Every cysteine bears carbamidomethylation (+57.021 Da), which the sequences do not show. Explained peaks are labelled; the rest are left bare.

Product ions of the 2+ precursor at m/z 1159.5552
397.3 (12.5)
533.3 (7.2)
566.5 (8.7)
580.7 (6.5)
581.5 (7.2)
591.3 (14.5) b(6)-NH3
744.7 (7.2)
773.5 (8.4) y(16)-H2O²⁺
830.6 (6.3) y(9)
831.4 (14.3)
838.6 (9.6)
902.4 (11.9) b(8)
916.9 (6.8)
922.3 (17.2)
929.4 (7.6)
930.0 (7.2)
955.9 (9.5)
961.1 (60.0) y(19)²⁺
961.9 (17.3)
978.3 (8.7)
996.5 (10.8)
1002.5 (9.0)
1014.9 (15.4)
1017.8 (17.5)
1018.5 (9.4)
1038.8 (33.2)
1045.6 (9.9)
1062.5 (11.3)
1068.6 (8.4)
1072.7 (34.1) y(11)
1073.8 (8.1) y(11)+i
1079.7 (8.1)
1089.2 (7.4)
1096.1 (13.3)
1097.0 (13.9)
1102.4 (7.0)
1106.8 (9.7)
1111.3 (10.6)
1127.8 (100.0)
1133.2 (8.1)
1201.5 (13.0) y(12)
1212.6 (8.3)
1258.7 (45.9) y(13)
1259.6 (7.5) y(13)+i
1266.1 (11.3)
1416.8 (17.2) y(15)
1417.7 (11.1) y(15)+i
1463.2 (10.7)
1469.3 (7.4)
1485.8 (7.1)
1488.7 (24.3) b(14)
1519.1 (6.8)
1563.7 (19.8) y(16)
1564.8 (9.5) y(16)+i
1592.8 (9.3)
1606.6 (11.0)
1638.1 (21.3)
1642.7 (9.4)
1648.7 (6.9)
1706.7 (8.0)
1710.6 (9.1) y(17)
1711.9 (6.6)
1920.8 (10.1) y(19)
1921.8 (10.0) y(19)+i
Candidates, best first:
- LGINPIM[+15.9949]M[+15.9949]SAGELESGNAGEPAK (90%)
Mods: oxidation on M7 and oxidation on M8; Molecular formula: C96H160N26O36S2; Calculated monoisotopic mass: 2317.0930 Da; Precursor mass error: +1.2 ppm; Matched intensity: 36%; Bonds covered: 8 of 22

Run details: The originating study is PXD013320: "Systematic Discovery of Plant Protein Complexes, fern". In terms of species, the sample is from Ceratopteris richardii. Recorded for this sample: run type: fraction series; material: frond extract; extract: native extract, size exclusion chromatography. Cleavage enzyme: trypsin. The instrument used was Orbitrap Fusion. Low-resolution MS/MS; allow 0.5 m/z on fragment masses.